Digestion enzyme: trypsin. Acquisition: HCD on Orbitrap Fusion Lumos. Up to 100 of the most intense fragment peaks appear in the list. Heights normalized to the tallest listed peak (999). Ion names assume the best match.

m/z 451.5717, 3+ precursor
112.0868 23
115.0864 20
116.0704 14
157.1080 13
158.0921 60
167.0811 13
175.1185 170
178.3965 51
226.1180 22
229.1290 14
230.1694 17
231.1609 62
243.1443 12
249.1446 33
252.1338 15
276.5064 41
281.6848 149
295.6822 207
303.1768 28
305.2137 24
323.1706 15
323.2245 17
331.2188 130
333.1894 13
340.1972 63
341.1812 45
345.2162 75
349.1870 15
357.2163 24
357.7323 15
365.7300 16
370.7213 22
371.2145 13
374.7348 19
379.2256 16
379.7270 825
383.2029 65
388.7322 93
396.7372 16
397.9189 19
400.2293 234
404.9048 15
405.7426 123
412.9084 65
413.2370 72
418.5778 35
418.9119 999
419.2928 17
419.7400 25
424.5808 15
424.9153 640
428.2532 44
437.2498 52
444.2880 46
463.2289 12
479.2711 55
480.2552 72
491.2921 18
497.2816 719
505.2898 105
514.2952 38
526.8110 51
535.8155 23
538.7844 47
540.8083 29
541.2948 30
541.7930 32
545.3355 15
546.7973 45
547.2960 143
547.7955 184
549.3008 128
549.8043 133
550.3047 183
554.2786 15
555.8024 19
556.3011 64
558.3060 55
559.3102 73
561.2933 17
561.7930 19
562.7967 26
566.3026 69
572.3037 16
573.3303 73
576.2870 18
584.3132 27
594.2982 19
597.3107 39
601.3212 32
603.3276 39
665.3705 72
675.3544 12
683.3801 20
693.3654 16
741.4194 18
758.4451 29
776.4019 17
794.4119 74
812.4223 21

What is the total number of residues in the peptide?
Its length is 9 residues.

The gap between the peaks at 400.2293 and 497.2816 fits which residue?
The two peaks differ by 97.0523; this matches proline (P), residue mass 97.0528.

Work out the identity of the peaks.
y1 (175.12) | y3 (303.18) | y4 (400.23) | y5 (497.28) | y5^2+ (249.14) | b1^2+ (231.16) | b2^2+ (295.68) | b3^2+ (345.22) | b7^2+ (554.28) | y1-H2O (157.11) | y1-NH3 (158.09) | y2-NH3 (229.13) | y4-NH3 (383.20) | y5-NH3 (480.26) | y6-H3PO4 (566.30) | y7-H3PO4 (665.37) | y7-H3PO4^2+ (333.19) | y8-H3PO4 (794.41) | b2-NH3 (573.33) | b4-H3PO4 (758.45) | b4-H3PO4^2+ (379.73) | b5-H3PO4^2+ (428.25) | b7-H3PO4^2+ (505.29) | b8-H3PO4^2+ (540.81) | precursor-H3PO4^3+ (418.91) | int. PGA (226.12) | int. PPG (252.13) | int. PPGA (323.17) | imm. R-NH3 (112.09) | cleaved tag (305.21)

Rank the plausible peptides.
[TMTpro]-REVS[Phospho]PPGAR (0.99)